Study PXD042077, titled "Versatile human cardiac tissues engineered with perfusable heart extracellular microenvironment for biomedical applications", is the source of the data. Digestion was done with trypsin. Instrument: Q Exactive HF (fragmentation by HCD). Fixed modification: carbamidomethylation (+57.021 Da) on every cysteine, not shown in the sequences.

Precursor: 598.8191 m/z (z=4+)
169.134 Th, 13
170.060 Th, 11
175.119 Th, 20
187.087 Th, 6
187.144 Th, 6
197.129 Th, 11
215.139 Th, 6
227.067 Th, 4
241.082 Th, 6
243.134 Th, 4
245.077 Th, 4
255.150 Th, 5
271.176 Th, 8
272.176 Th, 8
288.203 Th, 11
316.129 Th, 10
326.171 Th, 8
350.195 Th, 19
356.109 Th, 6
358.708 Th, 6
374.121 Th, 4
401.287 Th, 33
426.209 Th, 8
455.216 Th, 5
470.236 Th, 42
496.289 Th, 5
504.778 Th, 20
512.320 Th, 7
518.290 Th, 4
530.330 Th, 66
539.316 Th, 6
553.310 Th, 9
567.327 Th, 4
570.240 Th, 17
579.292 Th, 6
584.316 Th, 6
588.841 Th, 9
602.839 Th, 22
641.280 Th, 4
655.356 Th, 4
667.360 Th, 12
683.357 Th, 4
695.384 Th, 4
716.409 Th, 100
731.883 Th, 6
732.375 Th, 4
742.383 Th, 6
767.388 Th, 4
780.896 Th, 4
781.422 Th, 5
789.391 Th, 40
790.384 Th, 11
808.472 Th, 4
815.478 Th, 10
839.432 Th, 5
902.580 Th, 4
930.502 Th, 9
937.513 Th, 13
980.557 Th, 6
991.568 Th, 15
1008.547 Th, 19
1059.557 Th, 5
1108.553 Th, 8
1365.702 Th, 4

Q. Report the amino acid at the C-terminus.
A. R, arginine.

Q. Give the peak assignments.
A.
169.134	int. PV-CO
175.119	y1
197.129	int. PV
215.139	int. LE-CO
227.067	int. ED-H2O
243.134	int. LE
245.077	int. ED
271.176	y2-NH3
288.203	y2
316.129	int. WE
326.171	int. PVE
350.195	y5-NH3(2+)
356.109	int. EED-H2O
358.708	y5(2+)
374.121	int. EED
401.287	y3
455.216	int. PVEE
470.236	b4
504.778	b9(2+)
512.320	y4-H2O
530.330	y4
539.316	int. PKLEA
553.310	b10(2+)
570.240	int. PVEED
602.839	b11(2+)
667.360	b12(2+)
695.384	b6
716.409	y5
731.883	b13(2+)
789.391	b14(2+)
808.472	b7
815.478	y6
930.502	y7
937.513	b8
980.557	a9
1008.547	b9
1059.557	y8

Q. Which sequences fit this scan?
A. TPRDPKLEAPVEEDVWEILR (prob. 99%)

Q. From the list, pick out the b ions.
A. b4, b6, b7, b8, b9, b10, b11, b12, b13 and b14.

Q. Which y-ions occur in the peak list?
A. y1, y2, y3, y4, y5, y6, y7 and y8.

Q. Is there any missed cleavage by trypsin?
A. The missed-cleavage count is 2, with no cut after R3 and K6.